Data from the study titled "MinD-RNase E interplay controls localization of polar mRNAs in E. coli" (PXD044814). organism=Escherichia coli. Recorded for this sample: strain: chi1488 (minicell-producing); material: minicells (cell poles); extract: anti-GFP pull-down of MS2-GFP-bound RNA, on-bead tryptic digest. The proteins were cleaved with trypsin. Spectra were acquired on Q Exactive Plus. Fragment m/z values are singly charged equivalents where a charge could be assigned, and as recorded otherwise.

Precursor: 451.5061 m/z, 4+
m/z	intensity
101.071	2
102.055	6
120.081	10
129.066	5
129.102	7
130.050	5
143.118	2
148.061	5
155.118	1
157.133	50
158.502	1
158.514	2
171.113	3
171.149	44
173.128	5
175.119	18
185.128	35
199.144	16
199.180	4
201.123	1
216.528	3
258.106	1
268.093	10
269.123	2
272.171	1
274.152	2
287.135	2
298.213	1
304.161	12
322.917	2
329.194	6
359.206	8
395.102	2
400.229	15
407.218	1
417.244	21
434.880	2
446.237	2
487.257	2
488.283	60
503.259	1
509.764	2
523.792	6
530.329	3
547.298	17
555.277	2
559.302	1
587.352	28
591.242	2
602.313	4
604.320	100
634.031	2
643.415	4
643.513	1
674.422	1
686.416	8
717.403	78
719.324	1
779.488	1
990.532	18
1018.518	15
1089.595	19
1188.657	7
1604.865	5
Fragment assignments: y1 +R (175.119), y2 +E (304.161), y3 +I (417.244), y4 +A (488.283), y5 +V (587.352), y6 +V (686.416), y14 (1604.865), b2 +VV (199.144), b10++ (559.302), y2-NH3 (287.135), a2 (171.149), imm(E) (102.055)
Peptide: VVSDKMEKSIVVAIER - 0.90
Calculated mass: 1801.9972 Da
Precursor error: -1.0 ppm
Matched intensity: 31%
Cleavages seen: 7 of 15
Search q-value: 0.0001
Protein match: Small ribosomal subunit protein uS17 (rpsQ, P0AG65)
Measured neutral mass: 1801.995 Da
Residues whose order the peaks leave open: S3-I10